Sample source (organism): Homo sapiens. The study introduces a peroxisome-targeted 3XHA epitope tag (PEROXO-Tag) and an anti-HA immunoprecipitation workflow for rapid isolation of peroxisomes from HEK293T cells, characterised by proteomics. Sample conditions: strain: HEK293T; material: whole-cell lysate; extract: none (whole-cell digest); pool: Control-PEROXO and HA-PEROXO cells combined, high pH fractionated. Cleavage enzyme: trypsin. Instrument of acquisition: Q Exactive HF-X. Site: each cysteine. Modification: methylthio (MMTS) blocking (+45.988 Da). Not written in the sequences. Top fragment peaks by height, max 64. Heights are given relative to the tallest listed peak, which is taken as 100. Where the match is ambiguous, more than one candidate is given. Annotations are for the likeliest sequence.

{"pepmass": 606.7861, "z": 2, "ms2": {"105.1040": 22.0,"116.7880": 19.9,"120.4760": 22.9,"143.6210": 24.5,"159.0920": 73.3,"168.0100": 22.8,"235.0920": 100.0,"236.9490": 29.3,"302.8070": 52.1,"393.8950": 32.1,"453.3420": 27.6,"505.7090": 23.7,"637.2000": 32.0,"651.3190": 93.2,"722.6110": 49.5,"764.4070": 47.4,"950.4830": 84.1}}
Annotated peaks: y5 651.32; y6 +L 764.41; y7 +W 950.48; a2 235.09; immonium W 159.09
Top candidate: CIWLNSQFR (confidence 0.90)
Calculated mass: 1211.5580 Da | Matched intensity: 53% | Bond coverage: 3 of 8 | Source protein: Ubiquitin carboxyl-terminal hydrolase 7 (USP7, Q93009) | Location: 896-904 | Organism: Homo sapiens | Neutral mass: 1211.558 Da | Residues the ladder does not order: C1-I2, N5-R9